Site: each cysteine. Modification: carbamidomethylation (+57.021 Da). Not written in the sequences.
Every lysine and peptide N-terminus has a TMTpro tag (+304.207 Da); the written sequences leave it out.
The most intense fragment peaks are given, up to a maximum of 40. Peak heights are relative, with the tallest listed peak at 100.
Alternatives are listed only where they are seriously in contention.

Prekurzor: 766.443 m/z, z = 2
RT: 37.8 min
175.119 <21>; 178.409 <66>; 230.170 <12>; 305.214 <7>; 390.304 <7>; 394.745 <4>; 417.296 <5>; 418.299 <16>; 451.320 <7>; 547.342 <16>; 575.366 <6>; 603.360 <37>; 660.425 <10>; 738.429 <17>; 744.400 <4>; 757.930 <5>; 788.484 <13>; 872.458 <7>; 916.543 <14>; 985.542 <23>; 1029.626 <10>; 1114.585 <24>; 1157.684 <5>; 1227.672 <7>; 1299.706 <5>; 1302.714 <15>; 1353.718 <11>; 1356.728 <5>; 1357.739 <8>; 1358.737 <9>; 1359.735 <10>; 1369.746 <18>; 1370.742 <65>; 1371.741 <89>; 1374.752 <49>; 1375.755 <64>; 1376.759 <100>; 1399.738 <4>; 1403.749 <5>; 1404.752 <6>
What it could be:
1) LELQQLQAER	0.99
Elemental formula: C60[13C]7H115N17[15N]2O21
Share of listed intensity explained: 23%
Organism: Homo sapiens
Precursor neutral mass: 1530.871 Da
Labelled peaks:
y1 175.119
intact tag 305.214
a1 390.304
b1 418.299
b2 547.342
b3 660.425
y6 744.400
precursor-NH3++ 757.930
b4 788.484
y7 872.458
b5 916.543
y8 985.542
b6 1029.626
y9 1114.585
b7 1157.684

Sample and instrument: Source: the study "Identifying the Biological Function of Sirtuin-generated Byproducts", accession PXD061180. The biological material was derived from Homo sapiens. Conditions of this sample: strain: HCT116; material: cell lysate; extract: soluble fraction after 48-58 °C heat gradient; multiplexed treatments: water control, O-acetyl-ADP-ribose, ADP-ribose, nicotinamide, NAD, AMP (1 mM each). The proteins were cleaved with trypsin. The instrument was Orbitrap Fusion Lumos, and the fragmentation method was HCD.